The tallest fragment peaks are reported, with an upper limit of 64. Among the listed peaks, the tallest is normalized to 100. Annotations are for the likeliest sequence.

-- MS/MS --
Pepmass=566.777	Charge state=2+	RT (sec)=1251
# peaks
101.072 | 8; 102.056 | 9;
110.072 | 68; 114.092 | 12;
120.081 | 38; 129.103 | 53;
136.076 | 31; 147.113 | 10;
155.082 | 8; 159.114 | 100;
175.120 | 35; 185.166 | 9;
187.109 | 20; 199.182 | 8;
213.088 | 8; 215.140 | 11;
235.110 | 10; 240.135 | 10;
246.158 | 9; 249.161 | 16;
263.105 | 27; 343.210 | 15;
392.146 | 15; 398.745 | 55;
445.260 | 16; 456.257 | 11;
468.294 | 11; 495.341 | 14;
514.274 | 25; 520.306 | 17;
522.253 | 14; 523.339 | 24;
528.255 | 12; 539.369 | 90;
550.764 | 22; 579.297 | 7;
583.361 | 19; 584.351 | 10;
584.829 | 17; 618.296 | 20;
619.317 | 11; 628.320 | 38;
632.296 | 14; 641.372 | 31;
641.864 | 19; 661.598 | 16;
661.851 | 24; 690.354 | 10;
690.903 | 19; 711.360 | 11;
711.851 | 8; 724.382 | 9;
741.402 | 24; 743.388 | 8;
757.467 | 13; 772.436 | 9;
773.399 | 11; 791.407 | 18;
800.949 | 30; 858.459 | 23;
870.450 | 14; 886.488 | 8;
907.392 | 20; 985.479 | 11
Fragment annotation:
175.120	y1+
246.158	y2+
343.210	y3+
514.274	y5+
628.320	y6+
741.402	y7+
870.450	y8+
985.479	y9+
263.105	b2+
392.146	b3+
724.382	y7-NH3+
235.110	a2+
102.056	E immonium
120.081	F immonium
Candidate: FDELNGNPAR
Estimated probability: 0.99
Modified residues: none; Elemental formula: C48H73N15O17; Explained intensity: 21%; Backbone bonds with an ion: 8 of 9; Protein match: 4Fe-4S ferredoxin-type, iron-sulphur binding domain protein (DEACI_4124, A0A8S0X1U4); Location: 195-204; Specificity: one end was not made by the enzyme; Residues whose order the peaks leave open: G6-N7

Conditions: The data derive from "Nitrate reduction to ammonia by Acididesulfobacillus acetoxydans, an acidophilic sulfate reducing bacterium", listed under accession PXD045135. The biological source of the sample is Acididesulfobacillus acetoxydans. Proteolytic enzyme: trypsin. Tandem mass spectra were obtained on Orbitrap Exploris 480 by means of HCD fragmentation.